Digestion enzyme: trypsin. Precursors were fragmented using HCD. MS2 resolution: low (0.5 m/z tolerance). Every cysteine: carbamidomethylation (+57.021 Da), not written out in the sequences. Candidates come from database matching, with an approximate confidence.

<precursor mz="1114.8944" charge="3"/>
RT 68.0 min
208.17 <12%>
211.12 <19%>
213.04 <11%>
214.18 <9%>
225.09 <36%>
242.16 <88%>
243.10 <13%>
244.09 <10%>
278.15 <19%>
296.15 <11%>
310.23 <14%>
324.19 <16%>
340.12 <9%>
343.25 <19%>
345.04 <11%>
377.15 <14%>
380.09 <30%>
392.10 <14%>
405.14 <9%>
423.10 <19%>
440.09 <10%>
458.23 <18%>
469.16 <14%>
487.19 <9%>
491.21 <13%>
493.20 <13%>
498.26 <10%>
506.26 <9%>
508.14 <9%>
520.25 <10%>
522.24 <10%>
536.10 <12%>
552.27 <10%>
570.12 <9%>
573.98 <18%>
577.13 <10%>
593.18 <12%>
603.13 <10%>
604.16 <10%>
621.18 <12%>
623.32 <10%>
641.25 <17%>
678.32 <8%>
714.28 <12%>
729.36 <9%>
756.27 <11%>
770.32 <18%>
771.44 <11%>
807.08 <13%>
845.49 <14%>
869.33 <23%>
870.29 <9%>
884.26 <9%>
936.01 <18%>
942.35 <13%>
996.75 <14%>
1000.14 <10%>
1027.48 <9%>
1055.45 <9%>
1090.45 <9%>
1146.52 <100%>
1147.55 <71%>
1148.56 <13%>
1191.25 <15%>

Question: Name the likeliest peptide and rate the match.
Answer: LQTDYIDLYQVHWPDPLVPIEETAEVMK (99%)

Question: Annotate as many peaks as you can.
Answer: y2+ 278.15; y3+ 377.15; y4+ 506.26; y5+ 577.13; y6+ 678.32; y10+ 1146.52; y10++ 573.98; y11++ 623.32; y20++ 1191.25; b2+ 242.16; b3+ 343.25; b4+ 458.23; b5+ 621.18; b2-NH3+ 225.09